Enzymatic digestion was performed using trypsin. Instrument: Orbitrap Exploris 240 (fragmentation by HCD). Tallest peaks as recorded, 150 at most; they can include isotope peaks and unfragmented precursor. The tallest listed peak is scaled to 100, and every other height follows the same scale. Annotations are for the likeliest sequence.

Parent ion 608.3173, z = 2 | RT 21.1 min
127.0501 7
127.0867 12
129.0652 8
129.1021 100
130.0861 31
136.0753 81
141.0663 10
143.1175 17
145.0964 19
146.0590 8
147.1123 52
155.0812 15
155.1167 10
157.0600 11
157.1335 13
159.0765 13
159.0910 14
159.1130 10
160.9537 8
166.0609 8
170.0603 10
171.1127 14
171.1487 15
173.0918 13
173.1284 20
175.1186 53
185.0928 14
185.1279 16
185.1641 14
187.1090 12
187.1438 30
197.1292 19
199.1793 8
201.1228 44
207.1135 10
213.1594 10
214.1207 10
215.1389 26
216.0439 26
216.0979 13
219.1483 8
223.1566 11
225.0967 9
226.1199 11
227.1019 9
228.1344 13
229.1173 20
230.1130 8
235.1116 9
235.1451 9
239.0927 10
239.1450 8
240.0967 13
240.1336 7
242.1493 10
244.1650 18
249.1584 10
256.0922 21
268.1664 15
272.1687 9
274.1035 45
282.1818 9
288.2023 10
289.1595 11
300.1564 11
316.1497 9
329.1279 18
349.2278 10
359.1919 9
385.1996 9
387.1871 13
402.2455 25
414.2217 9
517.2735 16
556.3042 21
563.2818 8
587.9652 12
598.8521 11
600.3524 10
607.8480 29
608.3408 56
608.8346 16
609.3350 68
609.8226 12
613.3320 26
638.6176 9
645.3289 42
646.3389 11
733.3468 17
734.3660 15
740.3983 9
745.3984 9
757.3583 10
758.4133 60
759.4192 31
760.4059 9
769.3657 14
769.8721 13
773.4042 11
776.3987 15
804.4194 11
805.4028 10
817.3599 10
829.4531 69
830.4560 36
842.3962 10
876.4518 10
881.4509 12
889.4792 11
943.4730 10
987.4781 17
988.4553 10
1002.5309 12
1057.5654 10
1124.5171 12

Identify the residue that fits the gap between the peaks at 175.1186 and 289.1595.
gap=114.0409; residue=asparagine (N); residue mass=114.0429

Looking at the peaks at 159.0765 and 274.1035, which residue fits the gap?
Subtraction gives 115.0270, which matches the residue mass of aspartate (D) (115.0269).

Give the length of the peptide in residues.
A total of 11 residues.

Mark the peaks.
mz,ion
175.12,y1
289.16,y2
402.25,y3
517.27,y4
645.33,y5
758.41,y6
829.45,y7
1057.57,y9
159.08,b2
274.10,b3
387.19,b4
740.40,y6-H2O
141.07,b2-H2O
256.09,b3-H2O
359.19,a4
300.16,DLA internal
316.15,SDL internal
759.42,y6 isotope
830.46,y7 isotope

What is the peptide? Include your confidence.
  ASDLALQDINR - near certain

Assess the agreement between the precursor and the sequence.
The expected m/z is 608.3200, making the error -4.5 ppm.

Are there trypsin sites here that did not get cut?
No.